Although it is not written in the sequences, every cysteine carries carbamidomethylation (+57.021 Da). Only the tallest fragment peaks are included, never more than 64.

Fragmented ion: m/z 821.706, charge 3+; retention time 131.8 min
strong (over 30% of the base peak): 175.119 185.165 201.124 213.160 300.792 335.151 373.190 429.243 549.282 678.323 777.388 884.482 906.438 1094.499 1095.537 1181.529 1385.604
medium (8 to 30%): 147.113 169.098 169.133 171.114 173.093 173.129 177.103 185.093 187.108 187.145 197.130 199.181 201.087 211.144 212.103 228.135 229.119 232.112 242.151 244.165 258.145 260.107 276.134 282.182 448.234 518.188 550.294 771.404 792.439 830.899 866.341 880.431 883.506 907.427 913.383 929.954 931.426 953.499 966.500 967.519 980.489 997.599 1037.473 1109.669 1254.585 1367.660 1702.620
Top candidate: VICVEGDSAFGFSGMEVETICR
Reliability: 99%
PTMs: only the fixed ones; Elemental formula: C104H163N27O36S3; Monoisotopic mass: 2462.0916 Da; Share of listed intensity explained: 48%; Bond coverage: 14 of 21; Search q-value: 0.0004; Residues the ladder does not order: V1-I2, V4-A9, G11-F12
What each peak is: 175.119 [y1] | 335.151 [y2] | 448.234 [y3] | 549.282 [y4] | 678.323 [y5] | 777.388 [y6] | 906.438 [y7] | 1037.473 [y8] | 1094.499 [y9] | 1181.529 [y10] | 1385.604 [y12] | 213.160 [b2] | 373.190 [b3] | 931.426 [b9] | 185.165 [a2] | 201.124 [VE-CO internal] | 229.119 [VE internal] | 232.112 [CV-CO internal] | 260.107 [CV internal] | 276.134 [AFG internal]

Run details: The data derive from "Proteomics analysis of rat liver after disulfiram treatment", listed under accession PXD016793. Sample species: Rattus norvegicus. Experimental condition: strain: Sprague-Dawley; material: liver; treatment: none (standard diet alone); dose: 0 mg/kg body weight; medium: standard diet; time: 12 weeks. The protease here was trypsin. The spectra come from Q Exactive, and fragmentation was by HCD.